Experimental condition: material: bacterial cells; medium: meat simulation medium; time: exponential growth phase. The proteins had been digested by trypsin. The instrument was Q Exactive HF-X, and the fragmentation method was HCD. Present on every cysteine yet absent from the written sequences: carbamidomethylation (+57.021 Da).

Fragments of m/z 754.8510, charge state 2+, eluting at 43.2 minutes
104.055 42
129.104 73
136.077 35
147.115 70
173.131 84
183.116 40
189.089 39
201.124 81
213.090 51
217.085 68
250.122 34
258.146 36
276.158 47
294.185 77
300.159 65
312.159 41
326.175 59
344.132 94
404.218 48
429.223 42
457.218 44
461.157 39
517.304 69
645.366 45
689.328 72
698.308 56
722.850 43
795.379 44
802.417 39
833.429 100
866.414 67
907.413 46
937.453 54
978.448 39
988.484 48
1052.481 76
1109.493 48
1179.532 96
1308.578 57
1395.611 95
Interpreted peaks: 795.38 y7 | 866.41 y8 | 937.45 y9 | 1052.48 y10 | 689.33 y13²⁺ | 344.13 b3 | 457.22 b4 | 802.42 y8-CH4SO | 988.48 y10-CH4SO | 429.22 a4 | 722.85 p-CH4SO²⁺ | 258.15 ASV internal | 300.16 LN(deam)A internal | 326.18 PDL internal | 104.06 imm. M
Peptide call: MPDLN(deam)AASVESAM(ox)R
Reliability: very likely, 90%
Mods: deamidation on N5 and oxidation on M13
Monoisotopic mass: 1507.6647 Da
Matched intensity: 36%
Bond coverage: 6 of 13
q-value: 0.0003
Source protein: Large ribosomal subunit protein uL11 (rplK, A0AAW9JRV0)
Observed mass: 1507.687 Da
Residues whose order the peaks leave open: P2-D3, S8-R14